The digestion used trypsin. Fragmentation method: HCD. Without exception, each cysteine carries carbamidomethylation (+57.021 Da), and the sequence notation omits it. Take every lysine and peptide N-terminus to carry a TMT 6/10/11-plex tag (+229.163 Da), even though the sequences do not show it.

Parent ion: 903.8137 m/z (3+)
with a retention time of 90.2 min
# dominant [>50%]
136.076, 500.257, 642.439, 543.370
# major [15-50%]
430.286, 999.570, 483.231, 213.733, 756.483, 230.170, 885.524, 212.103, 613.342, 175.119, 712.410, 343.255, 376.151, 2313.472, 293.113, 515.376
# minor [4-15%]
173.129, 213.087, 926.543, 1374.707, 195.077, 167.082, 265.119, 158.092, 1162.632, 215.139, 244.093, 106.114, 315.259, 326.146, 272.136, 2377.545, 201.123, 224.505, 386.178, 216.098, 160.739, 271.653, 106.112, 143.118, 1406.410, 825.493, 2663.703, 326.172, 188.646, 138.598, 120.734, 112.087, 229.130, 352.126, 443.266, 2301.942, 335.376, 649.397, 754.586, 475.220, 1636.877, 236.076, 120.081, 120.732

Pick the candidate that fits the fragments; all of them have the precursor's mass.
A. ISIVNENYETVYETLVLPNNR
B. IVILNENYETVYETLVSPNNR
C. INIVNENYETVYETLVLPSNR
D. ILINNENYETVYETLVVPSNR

Answer A: ISIVNENYETVYETLVLPNNR.

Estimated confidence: 99%
Peak identities: 136.076 (Imm-Y) | 500.257 (y4) | 642.439 (b4) | 543.370 (b3) | 430.286 (b2) | 999.570 (b7) | 483.231 (y4-NH3) | 756.483 (b5) | 230.170 (whole tag) | 885.524 (b6) | 212.103 (PN internal) | 613.342 (y5) | 175.119 (y1) | 712.410 (y6) | 343.255 (b1) | 293.113 (YE internal) | 515.376 (a3) | 173.129 (SI-CO internal) | 926.543 (y8) | 1374.707 (b10-H2O) | 265.119 (YE-CO internal) | 158.092 (y1-NH3) | 1162.632 (b8) | 215.139 (TL internal) | 244.093 (NE internal) | 315.259 (a1) | 326.146 (PNN internal) | 272.136 (y2-NH3) | 201.123 (SI internal) | 386.178 (y3-NH3) | 216.098 (NE-CO internal) | 825.493 (y7) | 112.087 (Imm-R-NH3)